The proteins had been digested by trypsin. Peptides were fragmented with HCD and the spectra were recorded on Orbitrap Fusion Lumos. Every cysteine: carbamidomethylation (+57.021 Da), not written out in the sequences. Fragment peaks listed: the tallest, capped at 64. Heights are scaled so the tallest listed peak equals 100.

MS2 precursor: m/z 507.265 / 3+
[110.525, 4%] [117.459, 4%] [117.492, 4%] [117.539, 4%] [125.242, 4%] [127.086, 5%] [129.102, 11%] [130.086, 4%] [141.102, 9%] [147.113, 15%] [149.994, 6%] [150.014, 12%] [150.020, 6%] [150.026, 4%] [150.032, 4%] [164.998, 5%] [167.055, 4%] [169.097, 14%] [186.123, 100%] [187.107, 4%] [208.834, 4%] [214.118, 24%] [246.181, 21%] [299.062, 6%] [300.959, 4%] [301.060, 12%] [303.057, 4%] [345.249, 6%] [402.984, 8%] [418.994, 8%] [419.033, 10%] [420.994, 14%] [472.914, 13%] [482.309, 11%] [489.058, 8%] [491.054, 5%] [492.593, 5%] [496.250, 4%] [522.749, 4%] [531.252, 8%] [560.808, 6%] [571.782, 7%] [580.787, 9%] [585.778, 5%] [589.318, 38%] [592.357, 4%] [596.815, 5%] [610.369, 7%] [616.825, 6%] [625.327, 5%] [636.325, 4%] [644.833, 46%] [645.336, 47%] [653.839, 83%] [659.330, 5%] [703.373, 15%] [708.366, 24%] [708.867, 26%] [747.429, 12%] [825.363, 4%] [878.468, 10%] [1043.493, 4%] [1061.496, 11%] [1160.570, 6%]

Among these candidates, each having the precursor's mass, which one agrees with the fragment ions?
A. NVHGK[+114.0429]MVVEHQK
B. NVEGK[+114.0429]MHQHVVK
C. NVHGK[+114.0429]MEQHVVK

B
For the b and y ions, the match counts are 4 for A, 12 for B and 8 for C.

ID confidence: 0.99
Assignments: 129.102 = y1-H2O | 130.086 = y1-NH3 | 147.113 = y1 | 186.123 = a2 | 214.118 = b2 | 246.181 = y2 | 345.249 = y3 | 482.309 = y4 | 560.808 = y8^2 | 589.318 = y9^2 | 610.369 = y5 | 644.833 = y10-H2O^2 | 645.336 = y10-H2O^2 iso1 | 653.839 = y10^2 | 703.373 = y11^2 | 747.429 = y6 | 878.468 = y7